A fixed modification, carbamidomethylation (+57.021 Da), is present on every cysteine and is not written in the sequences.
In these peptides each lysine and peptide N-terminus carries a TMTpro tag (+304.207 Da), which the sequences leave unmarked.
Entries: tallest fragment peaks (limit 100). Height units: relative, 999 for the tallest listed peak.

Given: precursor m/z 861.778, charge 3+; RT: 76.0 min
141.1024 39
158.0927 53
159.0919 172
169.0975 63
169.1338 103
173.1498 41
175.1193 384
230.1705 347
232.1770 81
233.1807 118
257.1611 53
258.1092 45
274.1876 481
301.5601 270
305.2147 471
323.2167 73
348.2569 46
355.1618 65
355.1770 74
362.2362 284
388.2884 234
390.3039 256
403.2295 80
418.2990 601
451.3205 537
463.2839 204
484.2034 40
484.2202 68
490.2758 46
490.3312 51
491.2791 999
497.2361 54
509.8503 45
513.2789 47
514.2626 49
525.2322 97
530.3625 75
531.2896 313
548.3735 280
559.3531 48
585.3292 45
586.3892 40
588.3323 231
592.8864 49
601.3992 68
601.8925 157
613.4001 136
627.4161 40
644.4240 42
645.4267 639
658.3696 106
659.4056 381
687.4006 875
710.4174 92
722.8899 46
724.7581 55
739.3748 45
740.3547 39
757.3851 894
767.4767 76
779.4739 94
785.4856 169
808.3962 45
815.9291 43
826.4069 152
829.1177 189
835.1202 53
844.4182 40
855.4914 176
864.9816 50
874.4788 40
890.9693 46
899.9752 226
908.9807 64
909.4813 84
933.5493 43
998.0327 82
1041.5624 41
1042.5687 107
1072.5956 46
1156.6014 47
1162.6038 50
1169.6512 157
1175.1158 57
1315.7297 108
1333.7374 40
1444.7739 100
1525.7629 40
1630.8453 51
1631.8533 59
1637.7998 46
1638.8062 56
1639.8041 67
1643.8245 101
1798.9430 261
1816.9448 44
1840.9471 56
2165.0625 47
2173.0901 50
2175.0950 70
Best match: GEPVPAWEGKS[Phospho]PEQEVR 99%
Molecular formula: C99[13C]14H178N25[15N]4O37P; Organism: Mus musculus; Measured neutral mass: 2582.312 Da; Residues the ladder does not order: P5-A6, E8-S11, P12-E13
Peak annotations: 175.12: y1, 274.19: y2, 403.23: y3, 531.29: y4, 757.39: y6, 362.24: b1, 491.28: b2, 588.33: b3, 687.40: b4, 855.49: b6, 1041.56: b7, 158.09: y1-NH3, 257.16: y2-NH3, 513.28: y4-H2O, 514.26: y4-NH3, 739.37: y6-H2O, 740.35: y6-NH3, 826.41: y7-H3PO4, 1315.73: y9-H3PO4, 658.37: y9-H3PO4(2+), 1444.77: y10-H3PO4, 722.89: y10-H3PO4(2+), 1630.85: y11-H3PO4, 815.93: y11-H3PO4(2+), 1798.94: y13-H3PO4, 899.98: y13-H3PO4(2+), 998.03: y15-H3PO4(2+), 864.98: b11-H3PO4(2+), 463.28: a2, 659.41: a4, 829.12: precursor-H3PO4(3+), 141.10: int. PA-CO, 169.10: int. PA, 258.11: int. EQ, 355.16: int. PEQ, 355.18: int. PAW, 484.20: int. PEQE, 484.22: int. PAWE, 490.33: int. GK, 159.09: imm W, 305.21: tag ion, 1631.85: y11-H3PO4 iso1

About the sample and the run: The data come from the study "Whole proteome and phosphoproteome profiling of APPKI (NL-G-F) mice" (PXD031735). The sample was sourced from Mus musculus. Sample conditions: material: brain. The digest was prepared with trypsin. Measured on Q Exactive HF (HCD).